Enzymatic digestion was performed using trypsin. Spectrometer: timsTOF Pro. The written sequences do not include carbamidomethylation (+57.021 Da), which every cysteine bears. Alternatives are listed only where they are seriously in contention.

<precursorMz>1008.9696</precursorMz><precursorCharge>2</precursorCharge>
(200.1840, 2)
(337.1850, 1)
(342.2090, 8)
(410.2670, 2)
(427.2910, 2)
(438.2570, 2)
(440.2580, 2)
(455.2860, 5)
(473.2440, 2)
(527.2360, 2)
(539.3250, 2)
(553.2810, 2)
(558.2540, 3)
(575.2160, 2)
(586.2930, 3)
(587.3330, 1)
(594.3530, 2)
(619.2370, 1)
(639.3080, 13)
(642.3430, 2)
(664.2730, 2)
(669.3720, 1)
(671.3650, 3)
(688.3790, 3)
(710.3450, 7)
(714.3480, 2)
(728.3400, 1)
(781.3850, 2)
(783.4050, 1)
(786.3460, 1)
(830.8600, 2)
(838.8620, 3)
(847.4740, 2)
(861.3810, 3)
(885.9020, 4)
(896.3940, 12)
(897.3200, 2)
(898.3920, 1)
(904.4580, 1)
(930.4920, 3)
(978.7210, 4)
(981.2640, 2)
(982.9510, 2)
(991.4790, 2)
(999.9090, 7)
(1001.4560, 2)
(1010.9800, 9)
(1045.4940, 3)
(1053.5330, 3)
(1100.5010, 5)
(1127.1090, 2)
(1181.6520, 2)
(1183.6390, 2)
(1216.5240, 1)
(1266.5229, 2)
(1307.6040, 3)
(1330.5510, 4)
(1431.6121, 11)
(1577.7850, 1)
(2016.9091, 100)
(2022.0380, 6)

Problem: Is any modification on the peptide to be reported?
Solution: None to report.

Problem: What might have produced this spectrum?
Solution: IIDLMTDDGFDAASDYVR [99%]

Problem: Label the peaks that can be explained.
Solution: 427.2910 a4; 455.2860 b4; 473.2440 int IDLM; 639.3080 y5; 669.3720 b6-18; 710.3450 y6; 781.3850 y7; 1100.5010 y10; 1330.5510 y12; 1431.6121 y13; 2016.9091 p

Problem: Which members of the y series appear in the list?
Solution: y5, y6, y7, y10, y12 and y13.

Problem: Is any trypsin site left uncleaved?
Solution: Missed sites: 0.

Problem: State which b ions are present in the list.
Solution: b4.